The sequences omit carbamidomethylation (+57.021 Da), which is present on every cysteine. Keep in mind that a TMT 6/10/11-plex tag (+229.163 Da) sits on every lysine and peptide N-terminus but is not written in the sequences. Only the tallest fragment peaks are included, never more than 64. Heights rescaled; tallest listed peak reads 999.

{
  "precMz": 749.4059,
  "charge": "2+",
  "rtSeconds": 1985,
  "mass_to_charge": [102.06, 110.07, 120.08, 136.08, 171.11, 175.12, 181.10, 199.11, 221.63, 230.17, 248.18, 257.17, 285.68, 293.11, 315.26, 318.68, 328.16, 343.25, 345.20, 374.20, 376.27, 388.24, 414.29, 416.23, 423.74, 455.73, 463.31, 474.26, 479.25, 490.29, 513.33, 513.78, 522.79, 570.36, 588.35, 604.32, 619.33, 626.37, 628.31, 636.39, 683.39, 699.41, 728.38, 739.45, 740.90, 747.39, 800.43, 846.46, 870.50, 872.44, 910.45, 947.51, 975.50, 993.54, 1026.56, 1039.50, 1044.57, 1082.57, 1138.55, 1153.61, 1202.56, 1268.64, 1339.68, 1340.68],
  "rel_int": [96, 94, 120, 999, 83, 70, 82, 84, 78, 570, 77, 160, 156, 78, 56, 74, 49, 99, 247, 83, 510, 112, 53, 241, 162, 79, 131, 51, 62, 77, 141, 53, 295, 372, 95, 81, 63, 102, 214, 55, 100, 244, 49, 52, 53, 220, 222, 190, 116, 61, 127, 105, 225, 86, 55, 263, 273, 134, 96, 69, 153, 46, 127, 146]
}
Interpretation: DAPDMLYSK
Estimated confidence: firm
Next best: n/a
PTMs: only the fixed ones
Theoretical neutral mass: 1496.7951 Da
Error: +1.5 ppm
Measured neutral mass: 1496.797 Da
Peak assignments:
  136.08 immonium Y
  230.17 tag ion
  345.20 b1
  376.27 y1
  388.24 a2
  416.23 b2
  463.31 y2
  626.37 y3
  628.31 b4
  739.45 y4
  870.50 y5
  872.44 b6
  1082.57 y7
  1153.61 y8
Another precursor seems to contribute: LM(ox)EQYEYPTFEGHK, 3+, precursor 749.38. Ions: b2 490.29, y2 513.33, y3 570.36, b3 619.33, b4 747.39, y5 846.46, b5 910.45, y6 947.51, b6 1039.50, y7 1044.57, b7 1202.56

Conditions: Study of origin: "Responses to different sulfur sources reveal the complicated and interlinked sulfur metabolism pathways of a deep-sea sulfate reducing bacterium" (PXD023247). The sample material stems from Oceanidesulfovibrio marinus. A sulfate-reducing bacterium isolated from deep-sea cold seep sediment was grown in sulfate-reducing medium with different added sulfur sources (sulfate, thiosulfate, sulfite, sulfide) or incubated in situ at a cold seep versus the laboratory, and its proteome was compared by TMT-labelled quantitative proteomics. The runs are high-pH reverse-phase fractions of a pooled TMT-labelled peptide mixture. Sample conditions: run type: fraction series; strain: CS1; material: cells. Proteins were digested with trypsin. Peptides were fragmented with HCD and the spectra were recorded on Q Exactive Plus.